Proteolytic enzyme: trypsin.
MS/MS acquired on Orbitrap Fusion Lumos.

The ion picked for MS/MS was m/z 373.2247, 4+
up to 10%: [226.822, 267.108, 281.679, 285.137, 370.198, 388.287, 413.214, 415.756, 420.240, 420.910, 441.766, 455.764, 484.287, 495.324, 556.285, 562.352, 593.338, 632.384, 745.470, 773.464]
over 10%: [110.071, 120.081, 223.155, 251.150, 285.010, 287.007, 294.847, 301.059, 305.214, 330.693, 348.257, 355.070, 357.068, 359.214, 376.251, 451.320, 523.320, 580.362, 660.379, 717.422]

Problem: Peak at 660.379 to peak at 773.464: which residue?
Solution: Between the peaks lies a gap of 113.085, matching leucine or isoleucine (L/I), for which the residue mass is 113.084.

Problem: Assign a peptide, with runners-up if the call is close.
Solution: [TMTpro]-AFHIHEK[TMTpro]
Certainty: 99%
Alternatives: none

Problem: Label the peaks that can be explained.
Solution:
- 110.07: imm. H
- 120.08: imm. F
- 223.16: internal HI-CO
- 251.15: internal HI
- 267.11: internal HE
- 281.68: y2-H2O^2+
- 285.14: internal FH
- 305.21: cleaved tag
- 330.69: b3^2+
- 348.26: a1
- 359.21: y3^2+
- 376.25: b1
- 415.76: y4^2+
- 451.32: y1
- 455.76: b5^2+
- 484.29: y5^2+
- 495.32: a2
- 523.32: b2
- 562.35: y2-H2O
- 580.36: y2
- 632.38: a3
- 660.38: b3
- 717.42: y3
- 745.47: a4
- 773.46: b4